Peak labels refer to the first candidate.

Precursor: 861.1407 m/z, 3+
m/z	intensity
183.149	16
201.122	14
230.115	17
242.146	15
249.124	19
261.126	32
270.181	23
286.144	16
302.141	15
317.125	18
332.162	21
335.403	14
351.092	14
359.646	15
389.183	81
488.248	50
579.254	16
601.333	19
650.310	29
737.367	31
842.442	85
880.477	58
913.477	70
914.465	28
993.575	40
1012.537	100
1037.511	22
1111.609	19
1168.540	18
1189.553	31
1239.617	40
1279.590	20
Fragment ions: y7 = 842.442, y8 = 913.477, y9 = 1012.537, y10 = 1111.609, b8 = 880.477, b9 = 993.575, AGT internal = 230.115, VVA internal = 270.181
Proposed peptide: KFTAFTAILFTTQVVAGTNYFIK
Posterior probability: 0.90
Modified residues: none
Precursor mass error: +0.4 ppm
Share of listed intensity explained: 41%
Cleavages seen: 6 of 22
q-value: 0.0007
Residues whose order the peaks leave open: K1-I8, F10-Q13, G17-K23

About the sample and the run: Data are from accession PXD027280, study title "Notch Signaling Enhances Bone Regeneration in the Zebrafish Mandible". The sample derives from Danio rerio. The sample: material: regenerating mandible tissue. The digest was prepared with trypsin. The data come from Q Exactive HF. Multiply charged fragments may be listed at their singly charged m/z, since the data were charge-deconvoluted.